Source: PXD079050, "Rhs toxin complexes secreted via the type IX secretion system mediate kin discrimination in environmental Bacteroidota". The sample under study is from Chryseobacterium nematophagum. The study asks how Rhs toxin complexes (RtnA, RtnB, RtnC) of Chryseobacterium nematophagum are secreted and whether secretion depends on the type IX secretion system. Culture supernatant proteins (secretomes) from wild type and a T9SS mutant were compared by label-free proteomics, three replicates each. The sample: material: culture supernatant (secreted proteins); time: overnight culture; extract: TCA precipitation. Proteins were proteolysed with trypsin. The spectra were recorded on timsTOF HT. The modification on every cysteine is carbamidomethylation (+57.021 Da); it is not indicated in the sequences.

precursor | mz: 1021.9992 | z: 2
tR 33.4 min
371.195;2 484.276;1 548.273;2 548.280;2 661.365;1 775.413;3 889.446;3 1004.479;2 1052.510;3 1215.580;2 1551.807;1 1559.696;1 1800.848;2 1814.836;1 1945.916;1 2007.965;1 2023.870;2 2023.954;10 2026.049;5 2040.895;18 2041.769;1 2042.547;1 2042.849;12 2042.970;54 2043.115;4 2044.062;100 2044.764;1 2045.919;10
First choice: IQ(deam)QIQSEYYNNLGTSQR [80%] or IQQ(deam)IQSEYYNNLGTSQR [5%]
The doubt is over which residue is modified.
Fragment matches, assuming the first: {"371.195": "b3", "484.276": "b4", "548.280": "y5", "661.365": "y6", "775.413": "y7", "889.446": "y8", "1052.510": "y9", "1215.580": "y10", "1559.696": "y13", "1800.848": "y15", "2042.970": "precursor"}